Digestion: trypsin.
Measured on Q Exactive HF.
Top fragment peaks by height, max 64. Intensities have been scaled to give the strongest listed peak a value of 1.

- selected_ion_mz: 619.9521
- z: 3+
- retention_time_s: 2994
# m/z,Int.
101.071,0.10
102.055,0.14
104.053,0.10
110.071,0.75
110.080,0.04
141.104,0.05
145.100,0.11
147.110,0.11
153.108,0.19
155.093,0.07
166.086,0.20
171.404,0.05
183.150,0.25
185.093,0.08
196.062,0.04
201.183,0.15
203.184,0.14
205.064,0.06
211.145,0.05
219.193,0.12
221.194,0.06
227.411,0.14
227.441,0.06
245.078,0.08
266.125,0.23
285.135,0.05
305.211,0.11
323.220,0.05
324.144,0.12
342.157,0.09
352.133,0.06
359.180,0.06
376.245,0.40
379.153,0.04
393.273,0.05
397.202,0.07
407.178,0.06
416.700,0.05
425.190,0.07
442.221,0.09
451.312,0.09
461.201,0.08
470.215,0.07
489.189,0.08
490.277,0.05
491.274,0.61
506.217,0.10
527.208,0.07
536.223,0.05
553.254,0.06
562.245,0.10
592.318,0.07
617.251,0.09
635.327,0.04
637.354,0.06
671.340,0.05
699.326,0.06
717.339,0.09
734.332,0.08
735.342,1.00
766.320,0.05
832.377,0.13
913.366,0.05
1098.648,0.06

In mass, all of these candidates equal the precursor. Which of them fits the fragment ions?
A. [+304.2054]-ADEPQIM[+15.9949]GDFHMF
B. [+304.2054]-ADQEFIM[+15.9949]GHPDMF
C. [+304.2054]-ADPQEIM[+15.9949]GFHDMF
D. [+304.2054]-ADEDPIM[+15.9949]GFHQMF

Answer: D, [+304.2054]-ADEDPIM[+15.9949]GFHQMF. Matching the b and y ions to the spectrum gives 3 for A, 3 for B, 3 for C and 9 for D.

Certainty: confident, 98%
Explained peaks: 101.07 imm. Q, 102.06 imm. E, 104.05 imm. M, 110.07 imm. H, 166.09 y(1), 183.15 internal-PI-CO, 205.06 internal-M[+15.9949]G, 211.15 internal-PI, 245.08 internal-DE, 266.13 internal-HQ, 285.14 internal-FH, 305.21 cleaved tag, 342.16 internal-GFH, 352.13 internal-M[+15.9949]GF, 376.25 b(1), 425.19 y(3), 470.22 internal-GFHQ, 489.19 internal-M[+15.9949]GFH, 491.27 b(2), 562.25 y(4), 592.32 a(3), 699.33 internal-PIM[+15.9949]GFH, 717.34 b(10)++, 735.34 b(4), 766.32 y(6), 913.37 y(7)